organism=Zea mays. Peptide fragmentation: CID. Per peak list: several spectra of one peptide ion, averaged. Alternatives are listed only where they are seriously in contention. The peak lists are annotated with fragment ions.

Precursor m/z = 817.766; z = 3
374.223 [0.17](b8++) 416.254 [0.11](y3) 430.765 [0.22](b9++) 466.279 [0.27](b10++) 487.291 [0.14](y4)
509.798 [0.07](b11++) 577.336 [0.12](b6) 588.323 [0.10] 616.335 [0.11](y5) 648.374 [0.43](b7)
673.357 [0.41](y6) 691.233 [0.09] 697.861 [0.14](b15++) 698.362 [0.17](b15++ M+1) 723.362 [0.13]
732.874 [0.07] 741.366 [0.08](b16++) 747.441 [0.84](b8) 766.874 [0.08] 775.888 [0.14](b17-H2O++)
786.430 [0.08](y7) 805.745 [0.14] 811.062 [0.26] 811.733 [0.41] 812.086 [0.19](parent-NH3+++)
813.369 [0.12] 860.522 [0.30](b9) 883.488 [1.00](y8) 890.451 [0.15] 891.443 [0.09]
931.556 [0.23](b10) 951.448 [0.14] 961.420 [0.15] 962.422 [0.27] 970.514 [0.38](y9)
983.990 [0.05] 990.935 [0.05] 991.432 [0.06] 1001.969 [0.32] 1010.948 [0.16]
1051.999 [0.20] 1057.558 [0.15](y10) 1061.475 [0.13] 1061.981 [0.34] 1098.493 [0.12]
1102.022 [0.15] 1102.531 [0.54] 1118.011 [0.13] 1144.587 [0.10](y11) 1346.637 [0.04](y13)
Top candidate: HLAIAAAVLASSSDSSSPLGEAQIR
Probability: 0.99
PTMs: none | Monoisotopic mass: 2450.2765 Da | Matched intensity: 57% | Cleavages seen: 16 of 24 | Stretches of unproven order: H1-A6, S13-D14, Q23-R25